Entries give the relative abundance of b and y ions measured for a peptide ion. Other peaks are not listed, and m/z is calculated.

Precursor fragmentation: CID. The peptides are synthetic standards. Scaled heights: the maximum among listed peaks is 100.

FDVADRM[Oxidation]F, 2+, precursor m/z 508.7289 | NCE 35
166.086 19 y1
263.103 26 b2
292.628 1 y4^2
313.122 9 y2
352.672 2 b6^2
362.171 28 b3
377.681 15 y6^2
426.189 100 b7^2
433.208 5 b4
435.195 22 y7^2
469.223 11 y3
548.235 5 b5
584.250 24 y4
655.287 42 y5
704.336 8 b6
754.355 35 y6
851.372 32 b7
869.382 5 y7

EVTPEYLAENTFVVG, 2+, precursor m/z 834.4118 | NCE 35
330.166 17 b3
522.292 8 y5
556.261 25 b5
636.335 25 y6
719.325 75 b6
765.378 75 y7
903.446 100 b8
949.499 50 y9
1032.488 58 b9
1112.562 25 y10
1146.531 8 b10
1247.579 25 b11
1338.658 33 y12
1394.647 50 b12
1493.716 100 b13

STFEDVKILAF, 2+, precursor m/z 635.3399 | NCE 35
189.087 2 b2
237.123 48 y2
336.155 3 b3
350.207 8 y3
460.740 3 b8^2
463.292 17 y4
465.198 11 b4
517.282 9 b9^2
541.300 67 y9^2
552.800 55 b10^2
580.225 12 b5
591.386 45 y5
679.293 54 b6
690.455 16 y6
805.482 33 y7
807.388 15 b7
920.472 30 b8
934.524 19 y8
1033.556 100 b9
1081.593 16 y9
1104.594 73 b10

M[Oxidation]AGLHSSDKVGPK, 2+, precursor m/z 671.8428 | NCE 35
219.080 19 b2
276.101 31 b3
301.187 31 y3
400.255 19 y4
477.754 31 y9^2
526.244 31 b5
528.350 75 y5
534.296 12 y10^2
550.264 19 b11^2
562.807 50 y11^2
598.790 44 b12^2
613.276 19 b6
643.377 25 y6
700.308 6 b7
730.409 31 y7
815.335 56 b8
817.441 94 y8
943.430 19 b9
954.500 100 y9
1042.499 6 b10
1067.584 6 y10
1099.520 6 b11
1196.573 12 b12

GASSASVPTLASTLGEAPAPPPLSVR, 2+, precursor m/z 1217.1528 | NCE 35
560.267 3 b7
571.356 2 y5
668.409 5 y6
702.896 1 y14^2
758.368 2 b9
765.462 83 y7
836.499 5 y8
871.452 2 b10
888.996 1 y18^2
933.552 98 y9
937.523 9 y19^2
942.489 4 b11
987.057 3 y20^2
1004.589 51 y10
1029.521 3 b12
1030.573 1 y21^2
1109.608 10 y23^2
1130.569 3 b13
1133.631 9 y11
1153.124 13 y24^2
1188.642 6 y25^2
1190.653 48 y12
1243.653 3 b14
1300.674 1 b15
1303.737 11 y13
1404.785 11 y14
1429.717 11 b16
1491.817 26 y15
1500.754 20 b17
1562.854 22 y16
1597.807 2 b18
1668.844 39 b19
1675.938 5 y17
1765.897 3 b20
1776.985 3 y18
1862.949 1 b21
1874.038 100 y19
1973.107 2 y20

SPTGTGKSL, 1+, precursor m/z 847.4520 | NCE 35
286.140 1 b3
347.229 4 y3
404.250 8 y4
444.209 13 b5
501.230 12 b6
505.298 6 y5
562.320 36 y6
629.325 100 b7
663.367 34 y7
716.357 33 b8
760.420 5 y8

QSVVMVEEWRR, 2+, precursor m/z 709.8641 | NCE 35
315.166 17 b3
517.299 100 y3
545.275 17 b5
552.785 17 y8^2
602.319 33 y9^2
622.808 17 b10^2
645.835 50 y10^2
646.342 100 y4
775.385 17 y5
874.453 17 y6
1005.493 17 y7
1088.508 17 b9
1244.609 67 b10

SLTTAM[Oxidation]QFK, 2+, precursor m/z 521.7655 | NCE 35
201.123 20 b2
294.181 7 y2
302.171 13 b3
403.219 7 b4
422.240 83 y3
474.256 7 b5
478.250 3 y8^2
569.275 20 y4
640.312 20 y5
741.360 40 y6
749.350 3 b7
842.408 100 y7
896.418 10 b8

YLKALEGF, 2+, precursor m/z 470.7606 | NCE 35
166.086 29 y1
223.108 20 y2
277.155 36 b2
295.189 3 b5^2
352.150 8 y3
359.710 2 b6^2
388.221 15 b7^2
389.229 2 y7^2
405.250 7 b3
465.234 2 y4
536.271 9 y5
589.371 15 b5
664.366 100 y6
718.413 29 b6
775.435 29 b7
777.451 7 y7

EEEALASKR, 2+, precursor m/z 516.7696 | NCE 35
175.119 20 y1
231.145 7 y4^2
259.092 10 b2
287.687 8 y5^2
303.214 10 y2
323.206 6 y6^2
388.135 47 b3
390.246 43 y3
429.714 1 b8^2
452.248 20 y8^2
459.172 5 b4
461.283 100 y4
572.256 11 b5
574.367 44 y5
643.293 6 b6
645.404 32 y6
730.325 1 b7
774.447 47 y7
858.420 2 b8

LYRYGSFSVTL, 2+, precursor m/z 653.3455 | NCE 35
233.150 28 y2
277.155 1 b2
332.218 2 y3
419.250 4 y4
433.256 12 b3
487.740 3 b8^2
515.272 2 y9^2
537.274 22 b9^2
566.318 10 y5
587.798 88 b10^2
596.319 12 b4
710.372 2 y7
740.373 5 b6
873.435 11 y8
887.441 19 b7
974.473 12 b8
1029.536 8 y9
1073.542 100 b9
1174.589 4 b10